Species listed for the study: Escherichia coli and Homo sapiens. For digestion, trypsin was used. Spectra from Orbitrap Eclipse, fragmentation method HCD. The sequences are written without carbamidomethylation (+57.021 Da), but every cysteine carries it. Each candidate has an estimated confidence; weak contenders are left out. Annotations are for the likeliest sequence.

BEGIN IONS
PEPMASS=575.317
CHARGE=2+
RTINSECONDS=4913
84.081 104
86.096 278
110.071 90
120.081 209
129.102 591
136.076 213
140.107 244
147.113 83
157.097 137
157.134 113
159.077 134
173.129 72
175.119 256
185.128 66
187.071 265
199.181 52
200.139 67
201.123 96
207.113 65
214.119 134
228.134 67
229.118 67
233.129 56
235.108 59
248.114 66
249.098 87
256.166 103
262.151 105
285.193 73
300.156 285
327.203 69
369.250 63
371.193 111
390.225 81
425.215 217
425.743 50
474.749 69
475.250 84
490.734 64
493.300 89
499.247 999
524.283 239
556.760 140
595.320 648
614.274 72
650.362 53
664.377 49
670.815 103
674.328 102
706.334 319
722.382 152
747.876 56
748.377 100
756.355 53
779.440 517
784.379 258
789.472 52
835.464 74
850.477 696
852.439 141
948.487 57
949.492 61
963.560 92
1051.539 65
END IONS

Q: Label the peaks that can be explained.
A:
86.096 immonium L/I
136.076 immonium Y
157.134 int AL-CO
159.077 a2
175.119 y1
185.128 int AL
187.071 b2
256.166 int AK(prop)
262.151 y2
300.156 b3
327.203 int AK(prop)A
369.250 int LAK(prop)
371.193 b4
390.225 y6++
425.215 y3
425.743 y7++
524.283 y4
595.320 y5
779.440 y6
850.477 y7
963.560 y8

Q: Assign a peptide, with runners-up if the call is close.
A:
- DALAK(prop)AVYSR	good, 90%

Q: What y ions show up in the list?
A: y1, y2, y3, y4, y5, y6, y7 and y8.